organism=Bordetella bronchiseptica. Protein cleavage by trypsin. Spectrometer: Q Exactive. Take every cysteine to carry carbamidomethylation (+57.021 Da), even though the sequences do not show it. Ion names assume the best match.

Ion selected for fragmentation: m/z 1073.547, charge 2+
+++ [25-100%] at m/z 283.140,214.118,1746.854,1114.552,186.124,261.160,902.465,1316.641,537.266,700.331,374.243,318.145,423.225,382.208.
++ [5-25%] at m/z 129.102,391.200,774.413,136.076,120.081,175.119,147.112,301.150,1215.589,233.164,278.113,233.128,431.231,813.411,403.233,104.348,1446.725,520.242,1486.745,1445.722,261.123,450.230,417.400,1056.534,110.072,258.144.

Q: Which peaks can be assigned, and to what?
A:
175.119	y1+ +R
450.230	y4+ +SST
774.413	y7+ +PNI
902.465	y8+ +Q
1114.552	y10+ +PD
1215.589	y11+ +T
1316.641	y12+ +T
1486.745	y14+ +GI
1746.854	y16+ +PY
214.118	b2+ +NV
301.150	b3+ +S
283.140	b3-H2O+
382.208	b4-H2O+
700.331	b7-NH3+
813.411	b8-NH3+
186.124	a2+
233.128	int(PY-CO)
261.123	int(PY)
318.145	int(PYG)
431.231	int(PYGI)
136.076	imm(Y)

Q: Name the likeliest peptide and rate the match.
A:
1. NVSVPYGITTPDQPNISSTR (99%)

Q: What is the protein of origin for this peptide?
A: Linear amide C-N hydrolase, choloylglycine hydrolase family protein (L490_3548, A0ABR4RJY2), residues 265 to 284.

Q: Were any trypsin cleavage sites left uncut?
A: None.

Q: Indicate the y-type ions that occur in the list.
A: y1, y4, y7, y8, y10, y11, y12, y14 and y16.

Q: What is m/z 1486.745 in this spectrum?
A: That's y14+ at m/z 1486.745, in other words the last 14 residues (GITTPDQPNISSTR), charge 1+.